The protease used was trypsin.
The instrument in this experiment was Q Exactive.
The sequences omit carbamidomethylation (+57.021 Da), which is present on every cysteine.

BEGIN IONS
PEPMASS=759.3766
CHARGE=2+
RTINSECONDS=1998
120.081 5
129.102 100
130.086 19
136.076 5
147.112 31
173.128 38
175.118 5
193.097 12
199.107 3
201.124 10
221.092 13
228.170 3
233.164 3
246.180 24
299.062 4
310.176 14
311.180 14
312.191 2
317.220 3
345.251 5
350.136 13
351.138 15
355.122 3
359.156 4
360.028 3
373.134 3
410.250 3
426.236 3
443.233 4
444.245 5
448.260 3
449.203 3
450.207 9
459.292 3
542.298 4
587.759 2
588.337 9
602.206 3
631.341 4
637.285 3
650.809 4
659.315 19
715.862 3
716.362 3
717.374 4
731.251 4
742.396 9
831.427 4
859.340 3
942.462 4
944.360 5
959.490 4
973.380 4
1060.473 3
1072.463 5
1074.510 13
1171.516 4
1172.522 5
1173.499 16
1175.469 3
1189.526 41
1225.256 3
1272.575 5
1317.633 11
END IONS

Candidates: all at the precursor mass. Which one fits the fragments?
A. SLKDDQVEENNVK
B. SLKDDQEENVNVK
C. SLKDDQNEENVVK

C (SLKDDQNEENVVK). How many b and y ions match? 12 for A, 13 for B and 17 for C.

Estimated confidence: firm, 99%
Peak annotations: 129.102: y_1-H2O+, 130.086: y_1-NH3+, 147.112: y_1+, 173.128: a_2+, 201.124: b_2+, 228.170: y_2-H2O+, 246.180: y_2+, 312.191: b_3-NH3+, 345.251: y_3+, 355.122: int NEE-H2O, 359.156: int KDD, 373.134: int NEE, 426.236: b_4-H2O+, 444.245: b_4+, 459.292: y_4+, 588.337: y_5+, 650.809: y_11-NH3++, 659.315: y_11++, 715.862: y_12++, 716.362: y_12++ M+1, 717.374: y_6+, 831.427: y_7+, 942.462: y_8-NH3+, 959.490: y_8+, 1074.510: y_9+, 1171.516: y_10-H2O+, 1172.522: y_10-NH3+, 1173.499: b_10+, 1189.526: y_10+, 1272.575: b_11+, 1317.633: y_11+